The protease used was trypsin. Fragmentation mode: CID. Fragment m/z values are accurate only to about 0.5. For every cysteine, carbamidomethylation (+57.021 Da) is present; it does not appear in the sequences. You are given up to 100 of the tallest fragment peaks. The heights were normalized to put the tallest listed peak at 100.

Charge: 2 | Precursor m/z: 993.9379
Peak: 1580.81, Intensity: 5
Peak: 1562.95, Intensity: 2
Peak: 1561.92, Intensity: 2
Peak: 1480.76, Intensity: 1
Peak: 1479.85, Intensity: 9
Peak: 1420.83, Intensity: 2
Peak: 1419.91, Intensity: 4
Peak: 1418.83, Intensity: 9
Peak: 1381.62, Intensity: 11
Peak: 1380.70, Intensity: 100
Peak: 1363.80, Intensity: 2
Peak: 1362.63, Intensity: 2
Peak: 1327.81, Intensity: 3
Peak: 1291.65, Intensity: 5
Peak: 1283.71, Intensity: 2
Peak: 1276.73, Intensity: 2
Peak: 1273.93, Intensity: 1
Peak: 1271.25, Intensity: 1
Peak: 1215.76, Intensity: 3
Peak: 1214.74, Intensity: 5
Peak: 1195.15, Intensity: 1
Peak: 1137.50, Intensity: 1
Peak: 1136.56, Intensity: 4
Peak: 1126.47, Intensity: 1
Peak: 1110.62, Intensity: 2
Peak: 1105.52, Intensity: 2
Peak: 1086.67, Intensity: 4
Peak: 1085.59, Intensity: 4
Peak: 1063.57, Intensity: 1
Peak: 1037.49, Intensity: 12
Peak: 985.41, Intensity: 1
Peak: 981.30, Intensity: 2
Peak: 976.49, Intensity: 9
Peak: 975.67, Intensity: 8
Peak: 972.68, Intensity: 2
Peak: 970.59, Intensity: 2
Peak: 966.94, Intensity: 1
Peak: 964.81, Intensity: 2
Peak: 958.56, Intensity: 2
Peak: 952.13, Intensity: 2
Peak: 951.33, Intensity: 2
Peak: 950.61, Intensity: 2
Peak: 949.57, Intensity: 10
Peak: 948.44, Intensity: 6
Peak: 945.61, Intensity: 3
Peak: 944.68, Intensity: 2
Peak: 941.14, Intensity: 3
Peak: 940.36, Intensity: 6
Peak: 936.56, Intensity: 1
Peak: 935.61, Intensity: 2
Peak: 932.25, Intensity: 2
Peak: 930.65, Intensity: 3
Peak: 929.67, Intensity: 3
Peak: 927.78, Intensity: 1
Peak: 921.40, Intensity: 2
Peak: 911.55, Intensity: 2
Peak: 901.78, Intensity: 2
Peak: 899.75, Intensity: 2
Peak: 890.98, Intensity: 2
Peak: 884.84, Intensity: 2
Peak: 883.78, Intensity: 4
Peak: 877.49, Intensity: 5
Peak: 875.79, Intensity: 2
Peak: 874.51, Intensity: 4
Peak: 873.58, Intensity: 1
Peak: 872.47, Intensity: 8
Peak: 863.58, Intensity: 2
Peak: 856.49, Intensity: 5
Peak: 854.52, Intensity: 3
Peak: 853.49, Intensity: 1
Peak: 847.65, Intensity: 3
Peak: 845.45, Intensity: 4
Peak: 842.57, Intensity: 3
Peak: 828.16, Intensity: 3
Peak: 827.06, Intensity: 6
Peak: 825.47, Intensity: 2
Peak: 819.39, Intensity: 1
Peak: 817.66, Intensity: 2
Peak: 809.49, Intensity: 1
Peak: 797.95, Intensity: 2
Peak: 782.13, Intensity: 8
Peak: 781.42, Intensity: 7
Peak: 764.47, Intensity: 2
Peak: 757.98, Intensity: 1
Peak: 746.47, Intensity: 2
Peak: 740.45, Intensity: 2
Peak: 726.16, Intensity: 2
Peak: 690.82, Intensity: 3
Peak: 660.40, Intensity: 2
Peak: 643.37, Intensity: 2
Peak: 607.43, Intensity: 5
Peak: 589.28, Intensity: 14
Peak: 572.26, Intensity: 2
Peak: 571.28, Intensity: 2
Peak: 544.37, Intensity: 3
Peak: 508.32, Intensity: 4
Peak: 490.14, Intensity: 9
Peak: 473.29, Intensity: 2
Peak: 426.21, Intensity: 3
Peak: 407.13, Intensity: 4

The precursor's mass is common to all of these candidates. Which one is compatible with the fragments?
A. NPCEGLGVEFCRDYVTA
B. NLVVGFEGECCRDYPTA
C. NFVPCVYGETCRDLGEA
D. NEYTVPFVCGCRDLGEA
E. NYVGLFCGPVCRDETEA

Candidate D, NEYTVPFVCGCRDLGEA.

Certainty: 99%
Assigned peaks: 660.40 y6, 877.49 y8, 1037.49 y9, 1136.56 y10, 1283.71 y11, 1380.70 y12, 1479.85 y13, 872.47 y15^2, 407.13 b3, 508.32 b4, 607.43 b5, 1110.62 b9, 949.57 b16^2, 490.14 b4-18, 589.28 b5-18, 1137.50 y10 isotope, 1381.62 y12 isotope, 1480.76 y13 isotope